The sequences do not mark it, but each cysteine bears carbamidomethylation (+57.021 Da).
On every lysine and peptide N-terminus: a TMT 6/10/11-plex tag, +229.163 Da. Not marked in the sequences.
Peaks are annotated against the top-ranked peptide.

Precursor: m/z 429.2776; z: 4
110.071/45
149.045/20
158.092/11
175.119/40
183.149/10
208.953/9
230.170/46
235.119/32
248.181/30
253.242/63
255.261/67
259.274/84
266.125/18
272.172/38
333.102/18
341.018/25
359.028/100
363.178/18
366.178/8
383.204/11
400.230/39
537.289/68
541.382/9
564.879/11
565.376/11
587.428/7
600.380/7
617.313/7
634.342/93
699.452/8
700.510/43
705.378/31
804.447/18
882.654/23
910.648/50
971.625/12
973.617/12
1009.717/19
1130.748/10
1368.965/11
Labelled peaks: y1 = 175.119; y2 = 272.172; y3 = 400.230; y4 = 537.289; y5 = 634.342; y6 = 705.378; y7 = 804.447; b1 = 587.428; b2 = 700.510; b4 = 910.648; b5 = 1009.717; y1-NH3 = 158.092; y3-NH3 = 383.204; y5-NH3 = 617.313; a4 = 882.654; internal-PH = 235.119; internal-HQ = 266.125; internal-PHQ = 363.178; imm. H = 110.071; whole tag = 230.170
Ranking: {"KLPIVAPHQPR": "99%"}
Modified residues: only the fixed ones
Calculated monoisotopic mass: 1713.0819 Da
Error: -0.4 ppm
Share of listed intensity explained: 56%
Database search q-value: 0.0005
Residues the ladder does not order: P3-I4

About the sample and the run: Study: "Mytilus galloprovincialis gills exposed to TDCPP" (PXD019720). The sample analysed here came from Mytilus galloprovincialis. Sample details: run type: fraction series; material: gills; mixed conditions: control, solvent control (acetone) and TDCPP 10 µg/L at 7 and 28 days; extract: high pH reversed-phase peptide fraction; fraction: fraction 8. Digestion of the proteins employed trypsin. Run on LTQ Orbitrap Elite.